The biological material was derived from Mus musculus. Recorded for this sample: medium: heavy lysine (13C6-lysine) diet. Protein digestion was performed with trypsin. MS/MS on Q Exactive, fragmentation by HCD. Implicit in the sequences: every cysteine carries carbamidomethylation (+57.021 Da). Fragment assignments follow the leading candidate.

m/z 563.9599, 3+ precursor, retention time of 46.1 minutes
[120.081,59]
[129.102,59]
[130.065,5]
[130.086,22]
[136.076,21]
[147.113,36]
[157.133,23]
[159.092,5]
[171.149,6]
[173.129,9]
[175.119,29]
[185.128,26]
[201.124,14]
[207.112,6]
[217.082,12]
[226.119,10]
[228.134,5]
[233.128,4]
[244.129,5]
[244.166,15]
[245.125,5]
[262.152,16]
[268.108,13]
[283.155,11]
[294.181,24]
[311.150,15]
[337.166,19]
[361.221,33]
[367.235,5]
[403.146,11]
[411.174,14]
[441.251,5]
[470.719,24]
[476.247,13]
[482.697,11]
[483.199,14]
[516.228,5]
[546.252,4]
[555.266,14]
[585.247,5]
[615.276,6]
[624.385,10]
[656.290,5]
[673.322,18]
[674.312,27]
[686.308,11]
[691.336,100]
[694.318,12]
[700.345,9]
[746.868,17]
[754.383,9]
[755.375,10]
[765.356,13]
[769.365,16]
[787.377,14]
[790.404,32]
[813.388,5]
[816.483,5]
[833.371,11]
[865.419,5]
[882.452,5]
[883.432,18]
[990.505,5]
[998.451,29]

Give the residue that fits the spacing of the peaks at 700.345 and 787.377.
A residue mass of 87.032, that of serine (S), matches the observed gap of 87.032.

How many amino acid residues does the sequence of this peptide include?
Residues: 16.

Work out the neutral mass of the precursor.
The value is 1688.858 Da, the product of (m/z − 1.00728) and 3.

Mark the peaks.
mz,ion
691.336,y6
361.221,y3
790.404,y7
175.119,y1
674.312,y6-NH3
185.128,b2
157.133,a2
337.166,y6-H2O++
673.322,y6-H2O
262.152,y2
769.365,b8-H2O
787.377,b8
476.247,y4
403.146,internal SEAD
700.345,b7
990.505,y9
367.235,b4-H2O
882.452,b9-H2O
245.125,y2-NH3
546.252,y5-NH3

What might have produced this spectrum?
LALSEADSLVQSDVSR
P(correct): 0.99

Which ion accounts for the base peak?
You are looking at y6 at m/z 691.336, which corresponds to the last 6 residues (QSDVSR), charge 1+.

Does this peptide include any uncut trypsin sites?
None.

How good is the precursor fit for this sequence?
The mass error is -0.1 ppm, as the calculated m/z is 563.9600.

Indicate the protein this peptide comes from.
Mitochondrial import inner membrane translocase subunit Tim29 (Timm29, Q8BGX2), residues 251 to 266.